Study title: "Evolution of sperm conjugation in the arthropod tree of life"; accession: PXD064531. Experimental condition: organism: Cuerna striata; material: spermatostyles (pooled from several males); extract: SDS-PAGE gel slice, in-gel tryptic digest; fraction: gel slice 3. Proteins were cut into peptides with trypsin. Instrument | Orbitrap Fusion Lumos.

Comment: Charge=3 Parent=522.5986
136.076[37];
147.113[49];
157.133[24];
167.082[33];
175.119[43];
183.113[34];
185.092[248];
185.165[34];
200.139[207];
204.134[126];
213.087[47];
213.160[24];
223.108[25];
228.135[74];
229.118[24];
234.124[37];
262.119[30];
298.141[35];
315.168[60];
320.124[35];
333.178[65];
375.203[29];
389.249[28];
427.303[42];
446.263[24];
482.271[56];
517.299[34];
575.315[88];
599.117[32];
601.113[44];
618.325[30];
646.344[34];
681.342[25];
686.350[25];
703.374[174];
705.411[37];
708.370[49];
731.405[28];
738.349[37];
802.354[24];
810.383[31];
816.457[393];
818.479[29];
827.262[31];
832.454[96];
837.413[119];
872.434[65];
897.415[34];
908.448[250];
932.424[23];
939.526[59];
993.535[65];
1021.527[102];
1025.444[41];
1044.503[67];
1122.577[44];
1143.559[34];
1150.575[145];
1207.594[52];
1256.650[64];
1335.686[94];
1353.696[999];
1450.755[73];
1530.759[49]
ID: DPPIRDPEEAIEGK (confident)
Calculated mass: 1564.7733 Da
Error: +0.4 ppm
Share of listed intensity explained: 42%
Bond coverage: 11 of 13
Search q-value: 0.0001
Protein match: NADH dehydrogenase [ubiquinone] iron-sulfur protein 4, mitochondrial (g.10313, A0A1B6GVE2)
Residues: 52-65
Neutral mass: 1564.774 Da
Residues the ladder does not order: R5-D6, P7-E8
Explained peaks: 147.113 (y1+ +K); 204.134 (y2+ +G); 333.178 (y3+ +E); 446.263 (y4+ +I); 517.299 (y5+ +A); 646.344 (y6+ +E); 872.434 (y8+ +PE); 1143.559 (y10+ +RD); 1256.650 (y11+ +I); 1353.696 (y12+ +P); 1450.755 (y13+ +P); 213.087 (b2+ +DP); 315.168 (y3-H2O+); 1335.686 (y12-H2O+); 185.092 (a2+); 482.271 (PIRD internal); 708.370 (PIRDPE internal)